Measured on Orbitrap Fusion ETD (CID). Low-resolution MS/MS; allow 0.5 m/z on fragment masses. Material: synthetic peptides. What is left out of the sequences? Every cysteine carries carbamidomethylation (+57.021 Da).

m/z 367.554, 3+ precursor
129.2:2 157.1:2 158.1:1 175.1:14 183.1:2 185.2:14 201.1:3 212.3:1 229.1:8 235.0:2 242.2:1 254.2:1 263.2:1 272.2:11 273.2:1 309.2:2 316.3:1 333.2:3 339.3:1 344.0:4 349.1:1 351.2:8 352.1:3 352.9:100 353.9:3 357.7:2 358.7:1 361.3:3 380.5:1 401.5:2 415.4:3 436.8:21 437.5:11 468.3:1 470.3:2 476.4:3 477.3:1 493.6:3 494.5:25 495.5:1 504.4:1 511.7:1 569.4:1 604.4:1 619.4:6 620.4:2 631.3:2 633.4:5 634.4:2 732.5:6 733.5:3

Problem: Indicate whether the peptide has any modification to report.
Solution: No, nothing to report.

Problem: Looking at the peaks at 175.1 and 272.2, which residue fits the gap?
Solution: For a gap of 97.1, the match is proline (P), with residue mass 97.1.

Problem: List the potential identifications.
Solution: LDLKYVPPR [99%]

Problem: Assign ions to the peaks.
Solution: 175.1 (y1), 272.2 (y2), 185.2 (y3²⁺), 436.8 (y7²⁺), 494.5 (y8²⁺), 229.1 (b2), 633.4 (b5), 732.5 (b6), 415.4 (b7²⁺), 351.2 (y3-H2O), 357.7 (b6-H2O²⁺), 201.1 (a2), 352.1 (y3-H2O isotope), 634.4 (b5 isotope), 733.5 (b6 isotope)

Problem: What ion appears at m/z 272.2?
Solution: That peak, m/z 272.2, is y2: the last 2 residues (PR), charge 1+.

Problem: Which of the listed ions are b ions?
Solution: b2, b5, b6 and b7.

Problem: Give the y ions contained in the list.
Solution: y1, y2, y3, y7 and y8.